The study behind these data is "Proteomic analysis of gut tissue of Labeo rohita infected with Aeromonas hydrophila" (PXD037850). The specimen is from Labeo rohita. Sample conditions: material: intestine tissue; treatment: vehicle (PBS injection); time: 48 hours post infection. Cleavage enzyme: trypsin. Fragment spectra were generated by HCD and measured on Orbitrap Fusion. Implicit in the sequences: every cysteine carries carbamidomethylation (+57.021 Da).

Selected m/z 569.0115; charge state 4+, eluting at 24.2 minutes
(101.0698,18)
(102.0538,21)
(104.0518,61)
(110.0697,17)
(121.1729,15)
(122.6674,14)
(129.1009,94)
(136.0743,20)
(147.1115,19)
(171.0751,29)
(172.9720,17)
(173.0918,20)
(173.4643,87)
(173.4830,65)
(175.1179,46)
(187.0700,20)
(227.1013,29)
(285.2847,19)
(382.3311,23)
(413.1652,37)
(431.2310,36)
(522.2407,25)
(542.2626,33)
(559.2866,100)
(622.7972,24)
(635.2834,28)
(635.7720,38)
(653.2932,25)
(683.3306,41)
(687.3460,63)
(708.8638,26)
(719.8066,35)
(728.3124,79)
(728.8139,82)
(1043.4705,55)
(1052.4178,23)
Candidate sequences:
1) EKREEGENAPEGEMQQQQR 90%
Modifications: none
Precursor error: +1.3 ppm
Matched intensity: 56%
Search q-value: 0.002
Precursor neutral mass: 2272.017 Da
What each peak is: 101.07: imm. Q; 102.05: a1; 104.05: imm. M; 175.12: y1; 187.07: int EG; 227.10: int PE; 413.17: int PEGE; 431.23: y3; 522.24: b9^2+; 542.26: y4-NH3; 559.29: y4; 635.28: b11^2+; 687.35: y5; 719.81: b13-NH3^2+; 728.31: b13^2+; 728.81: b13^2+ iso1; 1043.47: b9